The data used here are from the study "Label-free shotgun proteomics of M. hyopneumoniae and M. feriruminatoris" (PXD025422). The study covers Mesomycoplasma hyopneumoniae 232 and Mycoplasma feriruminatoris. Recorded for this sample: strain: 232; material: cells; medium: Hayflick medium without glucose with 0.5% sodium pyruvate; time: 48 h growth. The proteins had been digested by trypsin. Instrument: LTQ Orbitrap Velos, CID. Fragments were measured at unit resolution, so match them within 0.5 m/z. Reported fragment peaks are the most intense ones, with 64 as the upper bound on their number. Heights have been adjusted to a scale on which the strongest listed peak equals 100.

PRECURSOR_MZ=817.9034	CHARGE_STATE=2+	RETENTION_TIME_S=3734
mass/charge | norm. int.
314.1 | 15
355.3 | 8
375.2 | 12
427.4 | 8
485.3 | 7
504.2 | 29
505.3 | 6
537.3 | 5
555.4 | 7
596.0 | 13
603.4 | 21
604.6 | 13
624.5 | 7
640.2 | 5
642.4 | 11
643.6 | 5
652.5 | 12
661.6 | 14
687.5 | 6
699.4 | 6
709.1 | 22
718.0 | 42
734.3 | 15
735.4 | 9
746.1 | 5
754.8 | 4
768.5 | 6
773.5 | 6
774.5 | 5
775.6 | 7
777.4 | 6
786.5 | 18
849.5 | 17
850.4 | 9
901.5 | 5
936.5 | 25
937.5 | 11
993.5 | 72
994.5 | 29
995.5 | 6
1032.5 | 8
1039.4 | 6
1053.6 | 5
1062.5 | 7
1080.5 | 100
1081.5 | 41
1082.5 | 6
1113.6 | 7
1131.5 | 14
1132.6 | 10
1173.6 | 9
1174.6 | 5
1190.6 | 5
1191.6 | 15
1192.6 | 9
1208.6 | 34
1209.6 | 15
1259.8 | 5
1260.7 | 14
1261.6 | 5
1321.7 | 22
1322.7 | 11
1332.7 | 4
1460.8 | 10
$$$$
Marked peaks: y_3+ +AER at 375.2 | y_4+ +E at 504.2 | y_5+ +V at 603.4 | y_6+ +M at 734.3 | y_7+ +D at 849.5 | y_8+ +S at 936.5 | y_9+ +G at 993.5 | y_10+ +S at 1080.5 | y_11+ +Q at 1208.6 | y_12+ +L at 1321.7 | y_12++ at 661.6 | y_13++ +I at 718.0 | b_4+ at 427.4 | b_5+ +Q at 555.4 | b_6+ +S at 642.4 | b_7+ +G at 699.4 | b_8+ +S at 786.5 | b_9+ +D at 901.5 | b_10+ +M at 1032.5 | b_11+ +V at 1131.5 | b_12+ +E at 1260.7 | b_14+ +AE at 1460.8 | y_10-H2O+ at 1062.5 | y_11-H2O+ at 1190.6 | y_11-NH3+ at 1191.6 | y_11-H2O++ at 596.0 | y_12-H2O++ at 652.5 | b_5-H2O+ at 537.3 | b_6-H2O+ at 624.5 | b_8-H2O+ at 768.5 | b_11-H2O+ at 1113.6 | y_4+ isotope at 505.3 | b_6+ isotope at 643.6 | y_6+ isotope at 735.4 | y_7+ isotope at 850.4 | y_8+ isotope at 937.5 | y_9+ isotope at 994.5 | y_10+ isotope at 1081.5 | b_11+ isotope at 1132.6 | y_11-NH3+ isotope at 1192.6 | y_11+ isotope at 1209.6 | b_12+ isotope at 1261.6 | y_12+ isotope at 1322.7
Ranked matches:
#1 TVILQSGSDMVEAER (0.99)
Molecular formula: C67H115N19O26S
Precursor error: -3.6 ppm
Matched intensity: 83%
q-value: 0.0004
Protein's organism: Bos taurus
Order taken from the database: T1-V2, A13-E14